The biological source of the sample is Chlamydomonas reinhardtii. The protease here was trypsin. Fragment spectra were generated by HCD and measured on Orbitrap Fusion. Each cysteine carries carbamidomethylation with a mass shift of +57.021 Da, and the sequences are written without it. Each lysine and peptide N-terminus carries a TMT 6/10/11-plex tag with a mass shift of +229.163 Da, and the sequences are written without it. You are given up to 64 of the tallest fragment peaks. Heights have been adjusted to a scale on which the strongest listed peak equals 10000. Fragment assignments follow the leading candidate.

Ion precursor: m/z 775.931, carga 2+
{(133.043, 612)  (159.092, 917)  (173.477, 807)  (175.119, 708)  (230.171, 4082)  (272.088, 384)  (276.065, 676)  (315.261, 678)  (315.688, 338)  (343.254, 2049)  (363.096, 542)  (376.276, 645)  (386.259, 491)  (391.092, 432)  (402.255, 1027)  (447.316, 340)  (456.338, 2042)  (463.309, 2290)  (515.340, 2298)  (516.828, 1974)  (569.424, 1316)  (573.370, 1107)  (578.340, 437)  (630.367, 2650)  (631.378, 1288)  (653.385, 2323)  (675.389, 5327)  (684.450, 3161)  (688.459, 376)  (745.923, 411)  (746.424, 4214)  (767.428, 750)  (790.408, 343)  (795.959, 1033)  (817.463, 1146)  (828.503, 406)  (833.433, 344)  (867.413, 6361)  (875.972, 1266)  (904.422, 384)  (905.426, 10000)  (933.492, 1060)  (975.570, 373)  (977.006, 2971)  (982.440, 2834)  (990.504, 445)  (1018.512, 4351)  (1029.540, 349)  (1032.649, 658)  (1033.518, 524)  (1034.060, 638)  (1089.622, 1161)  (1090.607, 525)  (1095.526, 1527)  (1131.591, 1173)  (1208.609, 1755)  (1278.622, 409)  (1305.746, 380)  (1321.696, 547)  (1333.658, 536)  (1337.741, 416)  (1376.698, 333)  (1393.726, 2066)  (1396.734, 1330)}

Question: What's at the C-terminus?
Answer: R, that is, arginine.

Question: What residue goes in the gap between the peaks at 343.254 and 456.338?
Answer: The spacing comes out at 113.084. That corresponds to leucine or isoleucine (L/I), residue mass 113.084.

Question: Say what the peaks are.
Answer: y7 (867.413), cleaved tag (230.171), b4 (684.450), y8 (982.440), b1 (343.254), b2 (456.338), y10 (1208.609), y9 (1095.526), b3 (569.424), b8 (1089.622), W immonium (159.092), p-NH3++ (767.428), y1 (175.119), a1 (315.261), b6 (828.503), b7 (975.570)

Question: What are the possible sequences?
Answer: LLLN[+0.9840]GSFNWTR - very strong, 99%

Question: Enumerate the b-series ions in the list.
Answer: b1, b2, b3, b4, b6, b7 and b8.